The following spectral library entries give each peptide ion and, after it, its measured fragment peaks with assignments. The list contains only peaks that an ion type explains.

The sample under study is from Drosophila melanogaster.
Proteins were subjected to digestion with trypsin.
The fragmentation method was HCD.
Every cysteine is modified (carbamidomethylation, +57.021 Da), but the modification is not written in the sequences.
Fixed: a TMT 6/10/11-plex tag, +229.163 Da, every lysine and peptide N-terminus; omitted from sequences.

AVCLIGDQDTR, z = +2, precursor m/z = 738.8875
| 101.07 | 7 | immonium Q
| 112.09 | 5 | immonium R-NH3
| 133.04 | 5 | immonium C(cam)
| 158.09 | 18 | y1-NH3
| 175.12 | 43 | y1
| 230.17 | 78 | cleaved tag
| 244.09 | 11 | int. DQ
| 246.13 | 18 | int. CL-CO
| 259.14 | 12 | y2-NH3
| 260.11 | 8 | int. VC
| 273.21 | 32 | a1
| 274.12 | 10 | int. CL
| 276.17 | 100 | y2
| 301.21 | 47 | b1
| 372.28 | 7 | a2
| 387.21 | 4 | int. CLI
| 400.28 | 17 | b2
| 519.25 | 13 | y4
| 532.31 | 17 | a3
| 560.31 | 35 | b3
| 645.40 | 11 | a4
| 673.39 | 11 | b4
| 917.47 | 5 | y8
Probability correct: 0.99

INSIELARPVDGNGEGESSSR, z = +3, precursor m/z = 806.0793
| 112.09 | 16 | immonium R-NH3
| 158.09 | 18 | y1-NH3
| 175.12 | 70 | y1
| 230.17 | 100 | cleaved tag
| 245.12 | 12 | y2-NH3
| 315.26 | 12 | a1
| 343.26 | 17 | b1
| 436.22 | 18 | y4
| 544.33 | 18 | b3
| 563.84 | 9 | b8++
| 564.35 | 10 | b8++ iso1
| 622.28 | 19 | y6
| 657.42 | 12 | b4
| 719.42 | 24 | b11++
| 719.92 | 33 | b11++ iso1
| 786.46 | 30 | b5
| 808.34 | 13 | y8
| 899.54 | 10 | b6
| 979.41 | 36 | y10
| 1094.44 | 10 | y11
| 1095.43 | 13 | y11 iso1
| 1290.55 | 12 | y13
Probability correct: 0.99